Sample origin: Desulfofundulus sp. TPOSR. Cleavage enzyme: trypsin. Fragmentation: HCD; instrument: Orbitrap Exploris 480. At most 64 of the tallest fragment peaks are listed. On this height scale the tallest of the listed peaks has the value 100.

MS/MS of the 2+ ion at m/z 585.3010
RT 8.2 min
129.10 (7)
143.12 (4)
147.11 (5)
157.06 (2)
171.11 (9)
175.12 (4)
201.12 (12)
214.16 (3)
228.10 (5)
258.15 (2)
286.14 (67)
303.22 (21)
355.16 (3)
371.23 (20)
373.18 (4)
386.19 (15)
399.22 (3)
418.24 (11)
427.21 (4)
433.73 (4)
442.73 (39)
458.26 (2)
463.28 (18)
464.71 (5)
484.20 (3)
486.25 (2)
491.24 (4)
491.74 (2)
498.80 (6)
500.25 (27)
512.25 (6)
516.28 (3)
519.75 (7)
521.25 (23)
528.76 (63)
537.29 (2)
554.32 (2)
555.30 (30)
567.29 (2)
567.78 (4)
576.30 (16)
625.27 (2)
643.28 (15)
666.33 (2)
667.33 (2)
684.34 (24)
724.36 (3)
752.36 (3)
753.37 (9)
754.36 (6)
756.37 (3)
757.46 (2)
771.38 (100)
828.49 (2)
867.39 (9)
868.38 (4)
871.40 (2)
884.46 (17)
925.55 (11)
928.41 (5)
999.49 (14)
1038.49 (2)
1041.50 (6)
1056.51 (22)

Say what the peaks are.
771.38 (y6), 286.14 (b3), 528.76 (y9^2), 442.73 (y7^2), 555.30 (y4), 500.25 (y8^2), 684.34 (y5), 1056.51 (y9), 303.22 (y2), 371.23 (a4), 884.46 (y7), 576.30 (precursor-H2O^2), 386.19 (y6^2), 999.49 (y8), 201.12 (int IS), 418.24 (y3), 867.39 (b8), 753.37 (y6-H2O), 171.11 (b2), 129.10 (y1-H2O), 519.75 (y9-H2O^2), 512.25 (b9^2), 754.36 (y6-NH3), 147.11 (y1), 143.12 (a2), 433.73 (y7-H2O^2), 491.24 (y8-H2O^2), 373.18 (int GDIS), 399.22 (b4), 752.36 (b7), 491.74 (y8-NH3^2), 486.25 (b5), 537.29 (y4-H2O), 666.33 (y5-H2O), 458.26 (a5), 258.15 (a3)

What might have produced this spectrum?
LGDISEHDRK
Confidence: very high

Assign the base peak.
m/z 771.38, ion y6, the last 6 residues (SEHDRK), charge 1+.